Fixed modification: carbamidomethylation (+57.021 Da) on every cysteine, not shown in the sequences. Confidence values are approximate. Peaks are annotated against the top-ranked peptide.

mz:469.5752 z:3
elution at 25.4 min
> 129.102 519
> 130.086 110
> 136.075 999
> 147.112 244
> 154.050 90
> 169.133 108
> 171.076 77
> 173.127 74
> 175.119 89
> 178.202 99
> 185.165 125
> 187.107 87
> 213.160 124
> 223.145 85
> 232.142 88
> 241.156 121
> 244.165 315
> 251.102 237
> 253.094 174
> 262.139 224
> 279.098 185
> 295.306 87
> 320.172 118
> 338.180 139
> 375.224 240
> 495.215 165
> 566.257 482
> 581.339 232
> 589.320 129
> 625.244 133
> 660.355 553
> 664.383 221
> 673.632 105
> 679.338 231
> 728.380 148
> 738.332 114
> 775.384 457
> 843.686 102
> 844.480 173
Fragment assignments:
| m/z | ion |
|---|---|
| 147.112 | y1 +K |
| 244.165 | y2 +P |
| 581.339 | y5 +LSH |
| 728.380 | y6 +M[Oxidation] |
| 253.094 | b2 +HD |
| 495.215 | b4 +LE |
| 566.257 | b5 +A |
| 679.338 | b6 +L |
| 129.102 | y1-18 |
| 130.086 | y1-17 |
| 338.180 | a3 |
Potential peptides:
- HDLEALM[Oxidation]LSHPK (0.99)
Modifications: oxidation on M7
Molecular formula: C61H99N17O19S
Precursor error: +1.0 ppm
Backbone bonds with an ion: 7 of 11
Organism: Saccharomyces cerevisiae
Neutral mass: 1405.704 Da

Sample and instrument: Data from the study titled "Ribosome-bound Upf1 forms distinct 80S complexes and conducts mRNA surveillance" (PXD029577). Species: Saccharomyces cerevisiae. Sample details: method: Orbitrap Fusion Lumos, C-terminal FLAG tag dataset. The proteins underwent trypsin digestion.